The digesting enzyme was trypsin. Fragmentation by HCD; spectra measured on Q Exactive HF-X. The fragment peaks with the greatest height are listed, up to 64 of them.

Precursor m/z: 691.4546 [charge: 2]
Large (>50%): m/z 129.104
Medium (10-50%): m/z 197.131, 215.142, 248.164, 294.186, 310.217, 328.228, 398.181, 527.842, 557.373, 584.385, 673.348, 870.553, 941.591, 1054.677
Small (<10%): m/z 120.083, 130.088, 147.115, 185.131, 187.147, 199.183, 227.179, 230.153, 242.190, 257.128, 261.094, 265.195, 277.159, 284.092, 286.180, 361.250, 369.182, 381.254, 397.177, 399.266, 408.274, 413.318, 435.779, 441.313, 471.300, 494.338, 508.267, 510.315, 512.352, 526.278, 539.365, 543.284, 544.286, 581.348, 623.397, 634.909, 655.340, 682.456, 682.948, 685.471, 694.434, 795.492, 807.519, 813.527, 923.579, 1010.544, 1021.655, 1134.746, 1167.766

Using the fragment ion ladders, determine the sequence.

The neutral mass is 1380.895 Da for the 2+ precursor at m/z 691.4546.

y ions: C-terminus first, starting mass water plus a proton (19.018):
y1 147.115: +128.097 = K
y2 248.164: +101.049 = T
y3 361.250: +113.086 = L/I
y5 557.373: +196.123 = a mass that would fit P + V
y6 685.471: +128.098 = K
y7 813.527: +128.056 = Q
y8 870.553: +57.026 = G
y9 941.591: +71.038 = A
y10 1054.677: +113.086 = L/I
y11 1167.766: +113.089 = L/I
Subtracting the last y ion from MH+: 214.14 = a mass that would fit L/I + T

Start at 1.007 (a proton) and follow the b series from the N-terminus:
b2 215.142: +214.135 = a mass that would fit L/I + T
b3 328.228: +113.086 = L/I
b4 441.313: +113.085 = L/I
b5 512.352: +71.039 = A
b? 1021.655: +509.303 = a gap (residues unknown)
b? 1134.746: +113.091 = L/I
Last b ion to whole peptide (MH+, less water): 229.15 = a mass that would fit K + T

Together the steps give [214.135 Da]LLAGQK[196.123 Da]LTK, with each open stretch written as its mass. Read L as L or I.

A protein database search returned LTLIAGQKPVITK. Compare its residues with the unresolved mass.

LT accounts for the 214.135 gap (calc. 214.132).
PV accounts for the 196.123 gap (calc. 196.121).
The whole peptide comes to 1380.870 Da, against 1380.895 measured.

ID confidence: very high, 99%
Matched peaks: 129.104 y1-H2O, 310.217 b3-H2O, 941.591 y9, 870.553 y8, 557.373 y5, 248.164 y2, 215.142 b2, 328.228 b3, 584.385 y11(2+), 527.842 y10(2+), 1054.677 y10, 197.131 b2-H2O, 147.115 y1, 187.147 a2, 471.300 y9(2+), 199.183 int(LI-CO), 413.318 a4, 399.266 int(TLIA), 634.909 y12(2+), 685.471 y6, 1167.766 y11, 361.250 y3, 441.313 b4, 227.179 int(LI), 130.088 y1-NH3, 1134.746 b11, 1021.655 b10, 230.153 y2-H2O, 813.527 y7, 807.519 b8-H2O, 512.352 b5, 185.131 int(IA), 494.338 b5-H2O, 923.579 y9-H2O, 539.365 y5-H2O, 257.128 int(AGQ), 435.779 y8(2+)